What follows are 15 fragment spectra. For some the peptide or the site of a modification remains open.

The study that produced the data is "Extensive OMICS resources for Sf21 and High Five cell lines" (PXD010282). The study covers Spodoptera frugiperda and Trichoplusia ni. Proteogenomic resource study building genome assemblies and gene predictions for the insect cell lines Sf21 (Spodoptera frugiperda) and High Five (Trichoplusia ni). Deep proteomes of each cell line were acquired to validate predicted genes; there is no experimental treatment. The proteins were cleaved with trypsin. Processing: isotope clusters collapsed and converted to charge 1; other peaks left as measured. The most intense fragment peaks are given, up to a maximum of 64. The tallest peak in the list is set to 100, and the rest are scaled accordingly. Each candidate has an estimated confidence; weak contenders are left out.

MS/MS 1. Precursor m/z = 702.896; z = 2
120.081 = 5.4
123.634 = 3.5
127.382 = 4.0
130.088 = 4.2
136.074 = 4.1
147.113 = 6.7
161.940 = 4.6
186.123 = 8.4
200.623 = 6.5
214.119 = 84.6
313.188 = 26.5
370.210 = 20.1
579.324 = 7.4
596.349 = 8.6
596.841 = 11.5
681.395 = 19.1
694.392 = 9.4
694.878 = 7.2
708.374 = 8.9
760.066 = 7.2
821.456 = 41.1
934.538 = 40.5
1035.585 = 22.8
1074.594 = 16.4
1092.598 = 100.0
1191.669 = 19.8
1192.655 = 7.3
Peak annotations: y1 +K = 147.113 | y4 +RFE = 579.324 | y5 +E = 708.374 | y6 +I = 821.456 | y7 +I = 934.538 | y8 +T = 1035.585 | y9 +G = 1092.598 | y10 +V = 1191.669 | y10(2+) = 596.349 | b2 +[Carbamyl]-GL = 214.119 | b3 +V = 313.188 | b4 +G = 370.210 | y1-NH3 = 130.088 | y9-H2O = 1074.594 | a2 = 186.123 | precursor-NH3(2+) = 694.392 | Imm-F = 120.081
Putative IDs:
#1 [Carbamyl]-GLVGTIIERFEK 90%

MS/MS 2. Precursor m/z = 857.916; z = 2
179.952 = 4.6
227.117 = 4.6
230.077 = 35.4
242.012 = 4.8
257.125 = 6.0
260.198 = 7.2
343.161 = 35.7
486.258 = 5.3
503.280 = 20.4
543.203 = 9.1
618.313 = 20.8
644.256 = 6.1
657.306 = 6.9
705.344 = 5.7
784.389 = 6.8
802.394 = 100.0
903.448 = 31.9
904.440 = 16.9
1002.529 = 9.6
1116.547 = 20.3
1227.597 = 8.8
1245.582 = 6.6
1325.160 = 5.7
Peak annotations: y2 +IK = 260.198 | y4 +QD = 503.280 | y5 +N[Deamidated] = 618.313 | y6 +S = 705.344 | y7 +P = 802.394 | y8 +T = 903.448 | y9 +V = 1002.529 | y10 +N = 1116.547 | b2 +ND = 230.077 | b3 +L = 343.161 | y4-NH3 = 486.258 | y7-H2O = 784.389 | y11-NH3 = 1227.597 | int. QQ = 257.125 | int. PSN[Deamidated]QD = 543.203
Putative IDs:
#1 NDLQQNVTPSN[Deamidated]QDIK 98%

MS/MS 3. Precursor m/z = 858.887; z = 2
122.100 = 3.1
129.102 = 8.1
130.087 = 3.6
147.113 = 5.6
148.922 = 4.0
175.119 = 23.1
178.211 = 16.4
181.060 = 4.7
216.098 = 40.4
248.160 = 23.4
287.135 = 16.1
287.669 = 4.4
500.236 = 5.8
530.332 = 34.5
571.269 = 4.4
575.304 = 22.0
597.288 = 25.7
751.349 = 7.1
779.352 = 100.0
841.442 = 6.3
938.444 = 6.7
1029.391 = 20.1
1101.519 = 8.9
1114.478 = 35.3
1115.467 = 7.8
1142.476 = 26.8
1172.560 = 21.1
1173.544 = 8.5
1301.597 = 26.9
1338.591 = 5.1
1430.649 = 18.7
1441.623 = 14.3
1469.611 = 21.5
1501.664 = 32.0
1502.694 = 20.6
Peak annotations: y1 +K = 147.113 | y2 +T = 248.160 | y4 +TE[Cation:Na] = 500.236 | y5 +P = 597.288 | y8 +NNI = 938.444 | y9 +Y = 1101.519 | y10 +A = 1172.560 | y11 +E = 1301.597 | y12 +E = 1430.649 | y13 +A = 1501.664 | y13(2+) = 751.349 | b2 +SQ = 216.098 | b3 +A = 287.135 | b13 = 1469.611 | y1-H2O = 129.102 | y1-NH3 = 130.087 | a13 = 1441.623
Putative IDs:
#1 SQAEEAYNNIPTETK and a sodium ion in place of a proton (+21.982 Da), position not fixed by the fragments 90%

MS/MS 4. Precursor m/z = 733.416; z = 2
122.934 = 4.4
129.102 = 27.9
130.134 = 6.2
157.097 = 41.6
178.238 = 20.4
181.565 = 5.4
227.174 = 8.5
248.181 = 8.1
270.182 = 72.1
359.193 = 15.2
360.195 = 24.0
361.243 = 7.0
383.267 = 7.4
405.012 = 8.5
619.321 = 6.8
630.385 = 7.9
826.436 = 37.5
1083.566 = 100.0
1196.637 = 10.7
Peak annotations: y3 +LTK = 361.243 | y7 = 826.436 | y10 +GSI = 1083.566 | y11 +L = 1196.637 | b1 +[Carbamyl]-I = 157.097 | b2 +L = 270.182 | b3 +L = 383.267 | a1 = 129.102 | int. LL = 227.174
Putative IDs:
#1 [Carbamyl]-ILLGSISNTYLTK 40%
#2 anything else 60%

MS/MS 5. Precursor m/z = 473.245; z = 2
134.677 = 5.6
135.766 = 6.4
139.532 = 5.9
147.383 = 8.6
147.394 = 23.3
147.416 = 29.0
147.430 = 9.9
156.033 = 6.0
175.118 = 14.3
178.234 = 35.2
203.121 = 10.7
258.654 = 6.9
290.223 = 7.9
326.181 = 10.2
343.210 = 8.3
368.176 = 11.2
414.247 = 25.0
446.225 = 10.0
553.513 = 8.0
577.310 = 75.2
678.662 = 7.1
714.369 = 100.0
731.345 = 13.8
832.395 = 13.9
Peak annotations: y1 +R = 175.118 | y3 +PA = 343.210 | y4 +A = 414.247 | y5 +Y = 577.310 | y6 +H = 714.369 | b3 +MVH = 368.176 | y3-NH3 = 326.181 | a2 = 203.121
Putative IDs:
#1 MVHYAPAR picked at isotope +1 99%

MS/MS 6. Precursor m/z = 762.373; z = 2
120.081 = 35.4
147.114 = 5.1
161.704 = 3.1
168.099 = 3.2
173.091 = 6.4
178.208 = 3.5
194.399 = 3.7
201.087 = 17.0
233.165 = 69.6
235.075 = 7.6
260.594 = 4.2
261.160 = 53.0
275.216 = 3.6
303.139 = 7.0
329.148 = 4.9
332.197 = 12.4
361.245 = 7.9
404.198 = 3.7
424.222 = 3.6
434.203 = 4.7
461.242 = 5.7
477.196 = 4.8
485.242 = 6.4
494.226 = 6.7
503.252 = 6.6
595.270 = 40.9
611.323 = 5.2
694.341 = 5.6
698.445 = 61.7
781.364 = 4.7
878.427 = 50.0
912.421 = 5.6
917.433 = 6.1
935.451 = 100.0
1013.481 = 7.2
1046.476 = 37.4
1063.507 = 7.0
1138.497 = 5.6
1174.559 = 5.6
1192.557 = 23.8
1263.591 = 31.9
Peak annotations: y1 +K = 147.114 | y3 +W[Dioxidation]E = 494.226 | y4 +T = 595.270 | y5 +V = 694.341 | y6 +S = 781.364 | y7 +P = 878.427 | y8 +G = 935.451 | y9 +Q = 1063.507 | y10 +E = 1192.557 | y11 +A = 1263.591 | b2 +FL = 261.160 | b3 +A = 332.197 | b4 +E = 461.242 | y3-NH3 = 477.196 | y8-H2O = 917.433 | y9-NH3 = 1046.476 | y10-H2O = 1174.559 | b10-NH3 = 1013.481 | a2 = 233.165 | int. AE-CO = 173.091 | int. AE = 201.087 | int. AEQ = 329.148 | Imm-F = 120.081
Putative IDs:
#1 FLAEQGPSVTW[Dioxidation]EK 90%

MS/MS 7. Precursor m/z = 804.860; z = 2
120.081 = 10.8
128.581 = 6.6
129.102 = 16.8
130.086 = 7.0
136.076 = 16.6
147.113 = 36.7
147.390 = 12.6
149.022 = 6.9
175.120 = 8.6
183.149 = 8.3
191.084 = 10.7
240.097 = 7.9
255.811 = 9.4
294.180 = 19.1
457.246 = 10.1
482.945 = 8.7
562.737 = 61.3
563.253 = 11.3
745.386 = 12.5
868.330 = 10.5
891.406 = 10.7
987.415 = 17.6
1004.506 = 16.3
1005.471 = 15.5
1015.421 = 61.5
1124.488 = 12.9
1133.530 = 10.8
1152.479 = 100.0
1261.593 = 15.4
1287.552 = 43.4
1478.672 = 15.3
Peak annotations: no ion series assigned
Putative IDs: no peptide assigned

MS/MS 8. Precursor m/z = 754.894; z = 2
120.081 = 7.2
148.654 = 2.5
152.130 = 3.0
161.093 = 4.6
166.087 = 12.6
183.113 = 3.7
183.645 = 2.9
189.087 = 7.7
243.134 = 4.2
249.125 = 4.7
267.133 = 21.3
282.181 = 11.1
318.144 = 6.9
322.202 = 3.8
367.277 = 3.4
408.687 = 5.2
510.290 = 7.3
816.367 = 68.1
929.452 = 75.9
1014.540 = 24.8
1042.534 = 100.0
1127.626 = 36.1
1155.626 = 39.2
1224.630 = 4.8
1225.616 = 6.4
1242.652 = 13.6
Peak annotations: y1 +F = 166.087 | y2 +T = 267.133 | b7 = 816.367 | b7(2+) = 408.687 | b8 +L = 929.452 | b9 +L = 1042.534 | b10 +L = 1155.626 | b11 +S = 1242.652 | y2-H2O = 249.125 | b11-H2O = 1224.630 | b11-NH3 = 1225.616 | a9 = 1014.540 | a10 = 1127.626 | int. ST-CO = 161.093 | int. ST = 189.087 | int. LE = 243.134 | Imm-F = 120.081
Putative IDs:
#1 RGMLENDLLLSTF 99%

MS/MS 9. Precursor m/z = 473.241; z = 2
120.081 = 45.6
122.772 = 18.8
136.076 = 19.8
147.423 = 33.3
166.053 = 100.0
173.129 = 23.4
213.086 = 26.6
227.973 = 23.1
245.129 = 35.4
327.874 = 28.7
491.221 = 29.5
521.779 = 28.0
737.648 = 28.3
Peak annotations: y1 +M[Oxidation] = 166.053 | y4 +PDL = 491.221 | b2 +FP = 245.129 | int. PD = 213.086 | Imm-F = 120.081
Putative IDs:
#1 FPPIPDLM[Oxidation] 70%
#2 anything else 30%

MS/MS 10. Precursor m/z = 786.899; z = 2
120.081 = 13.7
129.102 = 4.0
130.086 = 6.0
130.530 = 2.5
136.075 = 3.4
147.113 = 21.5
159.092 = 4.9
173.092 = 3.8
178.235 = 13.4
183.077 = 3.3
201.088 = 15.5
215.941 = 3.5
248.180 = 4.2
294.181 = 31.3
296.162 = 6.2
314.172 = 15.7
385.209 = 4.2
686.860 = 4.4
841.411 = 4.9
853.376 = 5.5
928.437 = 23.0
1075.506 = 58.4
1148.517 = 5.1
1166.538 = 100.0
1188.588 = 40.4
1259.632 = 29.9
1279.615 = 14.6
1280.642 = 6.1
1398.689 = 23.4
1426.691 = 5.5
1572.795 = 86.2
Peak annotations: y1 +K = 147.113 | y2 +F = 294.181 | y7 = 841.411 | y8 +S = 928.437 | y9 +F = 1075.506 | y10 +L = 1188.588 | y11 +A = 1259.632 | y12(2+) +L = 686.860 | b2 +EA = 201.088 | b3 +L = 314.172 | b4 +A = 385.209 | b11 = 1166.538 | b12 +I = 1279.615 | b13 +F = 1426.691 | y1-H2O = 129.102 | y1-NH3 = 130.086 | b2-H2O = 183.077 | b3-H2O = 296.162 | b11-H2O = 1148.517 | a2 = 173.092 | a13 = 1398.689 | precursor = 1572.795 | Imm-F = 120.081
Putative IDs:
#1 EALALFSPAEDIFK, carrying a sodium ion in place of a proton (+21.982 Da) at an undetermined site 90%

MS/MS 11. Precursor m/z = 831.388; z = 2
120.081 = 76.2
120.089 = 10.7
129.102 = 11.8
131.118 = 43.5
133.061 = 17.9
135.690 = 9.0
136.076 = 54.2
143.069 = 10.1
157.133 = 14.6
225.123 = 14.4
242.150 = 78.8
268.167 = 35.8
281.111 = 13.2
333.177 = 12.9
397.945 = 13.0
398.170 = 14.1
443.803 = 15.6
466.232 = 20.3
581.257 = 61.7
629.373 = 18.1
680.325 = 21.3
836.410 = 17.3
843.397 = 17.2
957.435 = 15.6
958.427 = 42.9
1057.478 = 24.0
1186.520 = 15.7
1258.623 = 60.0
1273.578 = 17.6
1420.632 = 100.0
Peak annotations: y3 +TW[Dioxidation]K = 466.232 | y4 +D = 581.257 | y5 +V = 680.325 | y6 +Y = 843.397 | y7 +D = 958.427 | y8 +V = 1057.478 | y9 +E = 1186.520 | y10 +S = 1273.578 | y11 +F = 1420.632 | b2 +IQ = 242.150 | y1-H2O = 129.102 | b2-NH3 = 225.123 | Imm-F = 120.081 | Imm-Y = 136.076
Putative IDs:
#1 IQFSEVDYVDTW[Dioxidation]K 90%

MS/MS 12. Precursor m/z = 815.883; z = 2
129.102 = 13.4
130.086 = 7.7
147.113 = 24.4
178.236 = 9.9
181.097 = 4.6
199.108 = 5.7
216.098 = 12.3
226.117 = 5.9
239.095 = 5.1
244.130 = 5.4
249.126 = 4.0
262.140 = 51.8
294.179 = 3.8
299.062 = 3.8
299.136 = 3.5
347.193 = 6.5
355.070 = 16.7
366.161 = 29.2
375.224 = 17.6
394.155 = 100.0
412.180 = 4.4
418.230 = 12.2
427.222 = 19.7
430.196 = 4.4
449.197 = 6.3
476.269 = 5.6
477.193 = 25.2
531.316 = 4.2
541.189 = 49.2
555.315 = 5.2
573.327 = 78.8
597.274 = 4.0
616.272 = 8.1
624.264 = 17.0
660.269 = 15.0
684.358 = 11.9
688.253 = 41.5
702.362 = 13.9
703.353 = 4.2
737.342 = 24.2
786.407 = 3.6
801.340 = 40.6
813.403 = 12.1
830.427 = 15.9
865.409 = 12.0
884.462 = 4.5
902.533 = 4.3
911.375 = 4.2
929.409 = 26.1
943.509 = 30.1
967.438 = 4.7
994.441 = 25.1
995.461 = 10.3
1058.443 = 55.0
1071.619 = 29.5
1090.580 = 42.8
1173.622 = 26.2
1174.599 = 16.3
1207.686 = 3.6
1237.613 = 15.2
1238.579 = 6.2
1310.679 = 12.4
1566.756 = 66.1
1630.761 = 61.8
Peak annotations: y1 +K = 147.113 | y2 +D = 262.140 | y3 +I = 375.224 | y4 +T = 476.269 | y5 +P = 573.327 | y6 +E = 702.362 | y7 +Q = 830.427 | y8 +L = 943.509 | y9 +F = 1090.580 | y10 +M[Oxidation] = 1237.613 | b3 +C[Pyro-carbamidomethyl]LH = 394.155 | b4 +M[Oxidation] = 541.189 | b5 +F = 688.253 | b6 +L = 801.340 | b7 +Q = 929.409 | b8 +E = 1058.443 | y1-H2O = 129.102 | y1-NH3 = 130.086 | y2-H2O = 244.130 | y5-H2O = 555.315 | y6-H2O = 684.358 | y7-NH3 = 813.403 | y10-CH4SO = 1173.622 | y11-CH4SO = 1310.679 | b4-CH4SO = 477.193 | b5-CH4SO = 624.264 | b6-CH4SO = 737.342 | b7-CH4SO = 865.409 | b8-CH4SO = 994.441 | a3 = 366.161 | precursor = 1630.761 | int. PT-H2O = 181.097 | int. PT = 199.108 | int. PTID = 427.222
Putative IDs:
#1 C[Pyro-carbamidomethyl]LHM[Oxidation]FLQEPTIDK 70%
#2 anything else 30%

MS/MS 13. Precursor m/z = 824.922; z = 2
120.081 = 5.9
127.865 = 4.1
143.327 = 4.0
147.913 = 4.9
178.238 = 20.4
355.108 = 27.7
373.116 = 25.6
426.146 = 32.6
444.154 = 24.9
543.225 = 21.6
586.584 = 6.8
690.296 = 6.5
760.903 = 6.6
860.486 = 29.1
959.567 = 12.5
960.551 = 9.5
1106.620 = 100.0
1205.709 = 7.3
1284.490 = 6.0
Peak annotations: y8 = 860.486 | y9 +V = 959.567 | y10 +F = 1106.620 | y11 +V = 1205.709 | b3 +C[Carbamidomethyl]Q[Ammonia-loss]T = 373.116 | b4 +A = 444.154 | b5 +V = 543.225 | b6 +F = 690.296 | b3-H2O = 355.108 | b4-H2O = 426.146 | Imm-F = 120.081
Putative IDs:
#1 C[Carbamidomethyl]Q[Ammonia-loss]TAVFVTSLAALER 40%
#2 anything else 60%

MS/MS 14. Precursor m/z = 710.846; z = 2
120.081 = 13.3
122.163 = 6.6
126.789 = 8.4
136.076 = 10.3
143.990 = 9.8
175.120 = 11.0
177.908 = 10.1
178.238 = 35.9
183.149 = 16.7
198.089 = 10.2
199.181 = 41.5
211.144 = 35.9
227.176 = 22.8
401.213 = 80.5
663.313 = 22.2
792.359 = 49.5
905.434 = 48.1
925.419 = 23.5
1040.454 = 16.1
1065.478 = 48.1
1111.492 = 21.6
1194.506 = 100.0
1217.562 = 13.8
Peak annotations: y1 +R = 175.120 | y3 +PE = 401.213 | y5 +FD = 663.313 | y6 +E = 792.359 | y8 +C[Carbamidomethyl]L = 1065.478 | y9 +E = 1194.506 | b2 +LL = 227.176 | b7 = 905.434 | a2 = 199.181 | Imm-F = 120.081
Putative IDs:
#1 LLEC[Carbamidomethyl]LEFDPER 90%

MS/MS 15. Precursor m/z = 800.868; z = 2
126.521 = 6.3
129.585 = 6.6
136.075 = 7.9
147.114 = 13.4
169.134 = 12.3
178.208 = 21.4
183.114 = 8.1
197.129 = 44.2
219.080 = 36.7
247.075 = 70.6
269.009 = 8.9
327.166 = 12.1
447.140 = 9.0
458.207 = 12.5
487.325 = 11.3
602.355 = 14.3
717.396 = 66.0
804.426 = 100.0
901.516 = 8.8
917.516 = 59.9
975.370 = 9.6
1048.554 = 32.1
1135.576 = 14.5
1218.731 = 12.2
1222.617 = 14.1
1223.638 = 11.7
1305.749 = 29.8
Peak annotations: y1 +K = 147.114 | y6 = 717.396 | y7 +S = 804.426 | y8 +L = 917.516 | y9 +M = 1048.554 | y10 +S = 1135.576 | y11 +S = 1222.617 | b2 +MD = 247.075 | b4-H2O = 447.140 | a2 = 219.080 | int. PTQ = 327.166 | int. PTQM = 458.207
Putative IDs:
#1 MDMSSMLSPTQMLK picked at isotope +1 99%